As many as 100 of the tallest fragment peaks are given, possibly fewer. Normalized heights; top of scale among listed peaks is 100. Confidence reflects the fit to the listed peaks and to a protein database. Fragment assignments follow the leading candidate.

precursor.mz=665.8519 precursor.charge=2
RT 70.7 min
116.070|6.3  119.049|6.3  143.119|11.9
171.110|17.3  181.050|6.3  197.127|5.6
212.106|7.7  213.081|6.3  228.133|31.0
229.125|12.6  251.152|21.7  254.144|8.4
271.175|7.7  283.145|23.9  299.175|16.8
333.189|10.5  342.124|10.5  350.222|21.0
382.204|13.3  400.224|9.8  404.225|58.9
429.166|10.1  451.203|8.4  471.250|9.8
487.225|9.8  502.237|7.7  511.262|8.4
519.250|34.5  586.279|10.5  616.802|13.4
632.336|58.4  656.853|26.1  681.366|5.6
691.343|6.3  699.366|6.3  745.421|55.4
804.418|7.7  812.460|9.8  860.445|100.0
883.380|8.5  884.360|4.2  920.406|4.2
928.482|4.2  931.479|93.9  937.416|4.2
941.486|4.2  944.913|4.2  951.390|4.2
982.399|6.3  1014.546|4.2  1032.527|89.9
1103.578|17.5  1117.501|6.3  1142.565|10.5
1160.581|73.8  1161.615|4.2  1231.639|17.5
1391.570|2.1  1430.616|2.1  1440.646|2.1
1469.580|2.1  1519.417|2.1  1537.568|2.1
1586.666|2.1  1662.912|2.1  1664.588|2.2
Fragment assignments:
* 333.189 = y3
* 404.225 = y4
* 519.250 = y5
* 632.336 = y6
* 745.421 = y7
* 860.445 = y8
* 931.479 = y9
* 1032.527 = y10
* 1103.578 = y11
* 1160.581 = y12
* 1231.639 = y13
* 171.110 = b2
* 228.133 = b3
* 299.175 = b4
* 400.224 = b5
* 471.250 = b6
* 586.279 = b7
* 699.366 = b8
* 812.460 = b9
* 1142.565 = y12-H2O
* 382.204 = b5-H2O
* 681.366 = b8-H2O
* 143.119 = a2
* 271.175 = a4
* 656.853 = p-H2O 2+
Match: VAGATADILDAASR 0.99
Modifications: none | Elemental formula: C55H95N17O21 | Calculated mass: 1329.6888 Da | Error: +0.3 ppm | Matched intensity: 74% | Residues whose order the peaks leave open: A12-R14

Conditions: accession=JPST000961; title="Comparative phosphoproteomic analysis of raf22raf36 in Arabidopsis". The sample is from Arabidopsis thaliana. Digestion: trypsin. Data were collected on TripleTOF 5600.